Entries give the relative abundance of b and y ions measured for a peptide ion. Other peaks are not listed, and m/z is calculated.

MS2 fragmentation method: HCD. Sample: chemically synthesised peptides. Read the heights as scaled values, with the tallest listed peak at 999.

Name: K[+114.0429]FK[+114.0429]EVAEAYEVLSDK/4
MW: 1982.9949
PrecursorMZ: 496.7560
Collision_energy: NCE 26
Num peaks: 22
147.113 210 y1
231.632 90 y4^2+
262.140 60 y2
281.166 50 y5^2+
349.172 659 y3
390.214 90 b2
427.219 40 y7^2+
462.256 999 y4
466.253 100 b6^2+
530.775 200 b7^2+
561.324 569 y5
566.293 460 b8^2+
647.825 390 b9^2+
690.367 390 y6
712.346 589 b10^2+
761.880 100 b11^2+
853.430 90 y7
860.462 100 b5
924.467 60 y8
931.500 130 b6
1060.542 80 b7
1131.579 110 b8

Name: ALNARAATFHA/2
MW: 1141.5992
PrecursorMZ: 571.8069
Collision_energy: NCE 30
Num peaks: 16
185.128 70 b2
227.114 529 y2
299.171 70 b3
370.208 50 b4
374.182 70 y3
385.219 30 b8^2+
475.230 60 y4
479.746 60 y9^2+
526.310 30 b5
527.283 480 b10^2+
536.288 310 y10^2+
617.304 20 y6
668.384 80 b7
769.432 160 b8
916.500 999 b9
958.485 50 y9

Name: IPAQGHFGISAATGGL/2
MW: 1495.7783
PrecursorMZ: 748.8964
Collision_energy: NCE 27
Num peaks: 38
132.102 340 y1
189.123 559 y2
211.144 220 b2
246.145 470 y3
282.181 100 b3
347.193 959 y4
404.709 190 b8^2+
410.240 110 b4
418.230 350 y5
461.251 220 b9^2+
467.261 30 b5
489.267 150 y6
504.767 400 b10^2+
540.285 819 b11^2+
575.804 999 b12^2+
576.299 659 y7
604.320 320 b6
608.309 60 y13^2+
626.328 500 b13^2+
654.838 370 b14^2+
683.349 699 b15^2+
689.383 20 y8
692.354 569 y15^2+
746.404 40 y9
751.389 220 b7
808.410 380 b8
921.494 500 b9
1008.526 180 b10
1030.532 30 y11
1079.563 330 b11
1087.553 90 y12
1150.600 629 b12
1215.612 30 y13
1251.648 150 b13
1286.649 140 y14
1308.670 50 b14
1365.691 70 b15
1383.702 80 y15

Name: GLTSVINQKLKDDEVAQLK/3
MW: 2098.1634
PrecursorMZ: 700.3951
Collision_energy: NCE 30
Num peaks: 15
147.113 70 y1
171.113 280 b2
272.160 130 b3
359.193 20 b4
458.261 30 b5
643.869 40 y11^2+
707.899 60 y12^2+
764.920 440 y13^2+
813.446 40 b8
821.462 909 y14^2+
870.996 490 y15^2+
914.512 869 y16^2+
965.036 999 y17^2+
1045.552 120 y9
1286.731 40 y11

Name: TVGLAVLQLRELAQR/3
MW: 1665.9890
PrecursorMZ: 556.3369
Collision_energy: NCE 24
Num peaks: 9
201.123 130 b2
258.145 30 b3
371.229 10 b4
563.838 30 y9^2+
613.372 60 y10^2+
648.891 190 y11^2+
705.433 40 y12^2+
733.944 999 y13^2+
783.478 10 y14^2+

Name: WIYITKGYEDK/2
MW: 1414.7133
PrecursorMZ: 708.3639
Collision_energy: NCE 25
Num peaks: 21
147.113 80 y1
262.140 210 y2
300.171 539 b2
391.182 30 y3
463.234 230 b3
554.246 30 y4
558.782 619 y9^2+
576.318 50 b4
611.267 180 y5
615.324 150 y10^2+
677.366 40 b5
739.362 100 y6
805.461 20 b6
840.410 320 y7
862.482 20 b7
953.494 260 y8
1025.546 20 b8
1116.557 999 y9
1154.588 80 b9
1229.641 60 y10
1269.615 40 b10

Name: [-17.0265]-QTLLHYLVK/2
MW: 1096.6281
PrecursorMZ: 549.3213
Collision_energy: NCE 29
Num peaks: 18
147.113 949 y1
246.181 390 y2
326.171 140 b3
330.197 210 y5^2+
359.265 190 y3
386.739 300 y6^2+
426.734 20 b7^2+
439.255 60 b4
443.281 200 y7^2+
493.805 30 y8^2+
522.329 569 y4
576.314 539 b5
659.388 999 y5
739.377 569 b6
772.472 250 y6
852.461 799 b7
885.556 40 y7
951.530 569 b8